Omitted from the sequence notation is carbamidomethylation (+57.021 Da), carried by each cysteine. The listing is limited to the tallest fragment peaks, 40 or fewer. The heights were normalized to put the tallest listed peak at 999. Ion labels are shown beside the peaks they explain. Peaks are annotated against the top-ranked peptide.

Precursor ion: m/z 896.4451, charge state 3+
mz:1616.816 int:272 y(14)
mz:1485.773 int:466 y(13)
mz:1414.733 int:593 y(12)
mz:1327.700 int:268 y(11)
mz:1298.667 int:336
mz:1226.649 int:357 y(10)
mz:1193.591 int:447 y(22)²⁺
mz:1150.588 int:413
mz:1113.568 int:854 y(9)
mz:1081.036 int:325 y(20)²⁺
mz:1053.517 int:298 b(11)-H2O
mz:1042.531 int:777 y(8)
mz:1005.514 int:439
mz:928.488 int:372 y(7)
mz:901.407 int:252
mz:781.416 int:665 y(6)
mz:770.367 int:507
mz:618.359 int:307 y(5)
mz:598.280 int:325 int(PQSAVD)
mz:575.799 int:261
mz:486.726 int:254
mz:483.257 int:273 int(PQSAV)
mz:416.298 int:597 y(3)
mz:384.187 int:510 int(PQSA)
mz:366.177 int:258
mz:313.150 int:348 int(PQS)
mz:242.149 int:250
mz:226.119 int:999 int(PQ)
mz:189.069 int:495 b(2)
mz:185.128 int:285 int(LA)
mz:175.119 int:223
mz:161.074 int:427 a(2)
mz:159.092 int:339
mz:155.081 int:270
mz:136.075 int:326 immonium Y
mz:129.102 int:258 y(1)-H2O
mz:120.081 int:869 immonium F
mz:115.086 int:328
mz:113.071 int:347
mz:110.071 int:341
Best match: GMIPQSAVDTAMASTLANFYSDLRK - 99%
Modified residues: none
Monoisotopic mass: 2686.3095 Da
Mass error: +1.5 ppm
Intensity explained: 71%
Protein match: StAR-related lipid transfer protein 4 (Stard4, Q99JV5)
Protein positions: 195-219
Species: Mus musculus

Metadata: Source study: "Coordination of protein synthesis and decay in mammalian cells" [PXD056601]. Biological source: Mus musculus. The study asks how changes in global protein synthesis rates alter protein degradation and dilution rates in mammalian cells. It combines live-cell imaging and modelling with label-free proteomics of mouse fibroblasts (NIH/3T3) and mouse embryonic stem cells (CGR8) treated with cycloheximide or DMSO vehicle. The enzyme used for digestion was trypsin. Setup: Orbitrap Exploris 480, HCD.